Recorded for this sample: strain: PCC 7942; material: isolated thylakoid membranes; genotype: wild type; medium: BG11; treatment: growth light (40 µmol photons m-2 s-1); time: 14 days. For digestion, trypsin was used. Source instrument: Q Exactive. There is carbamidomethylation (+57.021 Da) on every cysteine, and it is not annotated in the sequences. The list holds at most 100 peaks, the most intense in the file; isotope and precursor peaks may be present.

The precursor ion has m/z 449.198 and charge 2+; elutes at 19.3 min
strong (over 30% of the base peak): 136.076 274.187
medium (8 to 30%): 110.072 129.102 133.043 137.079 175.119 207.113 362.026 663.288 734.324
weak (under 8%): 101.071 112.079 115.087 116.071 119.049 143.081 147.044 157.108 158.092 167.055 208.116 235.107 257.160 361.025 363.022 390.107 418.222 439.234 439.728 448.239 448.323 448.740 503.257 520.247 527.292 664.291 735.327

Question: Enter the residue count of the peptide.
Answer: It has 7 residues.

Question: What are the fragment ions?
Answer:
m/z 175.119: y1
m/z 274.187: y2
m/z 503.257: y4
m/z 663.288: y5
m/z 734.324: y6
m/z 235.107: b2
m/z 157.108: y1-H2O
m/z 158.092: y1-NH3
m/z 257.160: y2-NH3
m/z 207.113: a2
m/z 390.107: int. CND
m/z 133.043: imm C(cam)
m/z 136.076: imm Y
m/z 137.079: imm Y isotope
m/z 208.116: a2 isotope
m/z 664.291: y5 isotope
m/z 735.327: y6 isotope

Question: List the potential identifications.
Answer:
1) YACNDVR 0.99

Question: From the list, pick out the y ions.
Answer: y1, y2, y4, y5 and y6.

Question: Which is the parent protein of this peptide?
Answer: 3'-5' exonuclease (Synpcc7942_0678, Q31QF9), residues 159 to 165.